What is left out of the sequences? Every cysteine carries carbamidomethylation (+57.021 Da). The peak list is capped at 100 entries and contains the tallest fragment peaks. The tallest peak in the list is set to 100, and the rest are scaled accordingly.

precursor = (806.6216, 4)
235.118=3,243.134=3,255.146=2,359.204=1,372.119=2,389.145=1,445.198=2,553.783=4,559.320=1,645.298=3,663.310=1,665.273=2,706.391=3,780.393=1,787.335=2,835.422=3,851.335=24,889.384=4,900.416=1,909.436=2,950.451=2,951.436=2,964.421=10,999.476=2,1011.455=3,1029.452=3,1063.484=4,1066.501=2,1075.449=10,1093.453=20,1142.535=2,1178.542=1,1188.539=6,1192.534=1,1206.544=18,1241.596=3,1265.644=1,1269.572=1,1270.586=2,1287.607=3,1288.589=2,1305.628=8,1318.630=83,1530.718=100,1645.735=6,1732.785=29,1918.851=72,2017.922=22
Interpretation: EIPHEGPM(ox)ADLVWSDPDPDRDEFSLSPR, probability 99%
Molecular formula: C140H207N37O49S
Precursor mass error: +0.3 ppm
Matched intensity: 85%
Backbone bonds with an ion: 15 of 27
Protein: Serine/threonine-protein phosphatase (pp2Ac1, A0A8S8ZS45)
Location: 188-215
Protein's organism: Sordaria macrospora
Measured neutral mass: 3222.457 Da
Fragment annotation: 359.204 is y3, 559.320 is y5, 706.391 is y6, 835.422 is y7, 950.451 is y8, 553.783 is y9++, 1318.630 is y11, 1530.718 is y13, 1645.735 is y14, 1732.785 is y15, 1918.851 is y16, 2017.922 is y17, 243.134 is b2, 663.310 is b6, 1093.453 is b10, 1206.544 is b11, 1305.628 is b12, 255.146 is y2-NH3, 645.298 is b6-H2O, 889.384 is b8-H2O, 445.198 is b8-H2O++, 1075.449 is b10-H2O, 1188.539 is b11-H2O, 1287.607 is b12-H2O, 235.118 is int. PH, 389.145 is int. WSD, 665.273 is int. PHEGPM(ox)

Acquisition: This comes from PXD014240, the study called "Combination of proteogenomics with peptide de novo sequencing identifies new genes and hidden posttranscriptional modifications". The sample was obtained from Sordaria macrospora. Conditions of this sample: strain: R19027 (wild type); genotype: wild type; genome: PRJNA391581; material: mycelium; time: 7 days; medium: BMM liquid medium; method: trypsin digestion, pH 8. Digestion was done with trypsin.